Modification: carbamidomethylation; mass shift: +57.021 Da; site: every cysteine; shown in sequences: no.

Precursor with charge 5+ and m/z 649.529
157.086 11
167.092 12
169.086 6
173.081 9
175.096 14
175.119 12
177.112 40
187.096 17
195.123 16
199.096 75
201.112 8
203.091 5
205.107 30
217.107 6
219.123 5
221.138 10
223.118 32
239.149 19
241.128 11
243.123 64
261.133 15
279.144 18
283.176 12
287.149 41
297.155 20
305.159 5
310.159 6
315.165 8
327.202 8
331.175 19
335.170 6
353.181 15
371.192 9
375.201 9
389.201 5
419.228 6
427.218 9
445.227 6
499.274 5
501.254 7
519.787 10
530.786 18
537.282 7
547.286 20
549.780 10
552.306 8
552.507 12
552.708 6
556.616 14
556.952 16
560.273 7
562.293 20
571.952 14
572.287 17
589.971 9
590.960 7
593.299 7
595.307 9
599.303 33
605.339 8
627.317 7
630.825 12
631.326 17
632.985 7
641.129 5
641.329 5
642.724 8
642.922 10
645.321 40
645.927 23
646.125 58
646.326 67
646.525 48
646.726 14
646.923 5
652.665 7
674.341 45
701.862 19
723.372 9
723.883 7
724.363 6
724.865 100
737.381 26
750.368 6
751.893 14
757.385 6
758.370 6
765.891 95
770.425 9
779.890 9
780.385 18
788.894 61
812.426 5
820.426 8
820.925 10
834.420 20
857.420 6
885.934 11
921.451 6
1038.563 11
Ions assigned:
* 175.119 = y1
* 530.786 = y10++
* 595.307 = y11++
* 630.825 = y12++
* 674.341 = y13++
* 724.865 = y14++
* 788.894 = y15++
* 857.420 = y16++
* 571.952 = y16+++
* 885.934 = y17++
* 590.960 = y17+++
* 921.451 = y18++
* 724.363 = y21+++
* 757.385 = y22+++
* 537.282 = b9++
* 645.321 = b11++
* 701.862 = b12++
* 737.381 = b13++
* 765.891 = b14++
* 834.420 = b15++
* 556.616 = b15+++
* 599.303 = b16+++
* 632.985 = b17+++
* 770.425 = y8-NH3
* 779.890 = y15-H2O++
* 780.385 = y15-NH3++
* 572.287 = b10-NH3++
* 645.927 = p-H2O^5
* 646.125 = p-NH3^5
* 371.192 = ELAG internal
* 556.952 = b15+++ isotope
* 631.326 = y12++ isotope
* 646.326 = p-NH3^5 isotope
* 646.525 = p-NH3^5 2nd isotope
* 646.726 = p-NH3^5 3rd isotope
Top candidate: RNNRQAYAVSELAGHQTSAESWGTGRAVAR
Assignment confidence: very likely, 90%
PTMs: none | Elemental formula: C135H215N49O45 | Calculated mass: 3242.6042 Da

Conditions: The sample is from Drosophila melanogaster. Experimental condition: material: ovary; genotype: transgenic Zucchini-TurboID; treatment: bait: Zucchini-TurboID; extract: streptavidin-enriched biotinylated peptides. Digestion protease: trypsin. Acquisition: HCD on Orbitrap Eclipse.